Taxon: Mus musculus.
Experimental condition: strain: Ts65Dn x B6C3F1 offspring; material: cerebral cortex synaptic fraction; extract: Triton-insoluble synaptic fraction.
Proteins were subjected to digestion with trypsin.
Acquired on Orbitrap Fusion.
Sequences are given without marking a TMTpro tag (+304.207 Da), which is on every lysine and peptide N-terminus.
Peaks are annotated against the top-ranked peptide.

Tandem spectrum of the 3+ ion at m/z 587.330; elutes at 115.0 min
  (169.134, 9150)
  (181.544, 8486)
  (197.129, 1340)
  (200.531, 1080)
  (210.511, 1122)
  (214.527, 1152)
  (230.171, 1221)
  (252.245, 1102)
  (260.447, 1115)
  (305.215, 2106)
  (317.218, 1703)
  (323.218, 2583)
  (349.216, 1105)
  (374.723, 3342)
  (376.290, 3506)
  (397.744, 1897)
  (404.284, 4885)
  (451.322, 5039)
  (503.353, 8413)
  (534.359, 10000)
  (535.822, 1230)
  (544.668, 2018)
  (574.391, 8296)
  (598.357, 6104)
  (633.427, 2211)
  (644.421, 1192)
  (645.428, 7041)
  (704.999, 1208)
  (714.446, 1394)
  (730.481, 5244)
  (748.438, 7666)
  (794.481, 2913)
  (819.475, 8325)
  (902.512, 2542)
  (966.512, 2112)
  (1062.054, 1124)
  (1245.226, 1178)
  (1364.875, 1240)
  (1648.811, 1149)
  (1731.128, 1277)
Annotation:
451.322 → y1
598.357 → y2
349.216 → y3++
794.481 → y4
397.744 → y4++
404.284 → b1
503.353 → b2
574.391 → b3
645.428 → b4
748.438 → b5
819.475 → b6
966.512 → b7
534.359 → y2-CH4SO
633.427 → y3-CH4SO
317.218 → y3-CH4SO++
730.481 → y4-CH4SO
902.512 → b7-CH4SO
376.290 → a1
169.134 → internal-PV-CO
197.129 → internal-PV
305.215 → intact tag
Top candidate: VVAACAM(ox)PVM(ox)K
Estimated confidence: 99%
Could also be: none
Bonds covered: 10 of 10
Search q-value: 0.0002
Organism: Mus musculus
Residues whose order the peaks leave open: none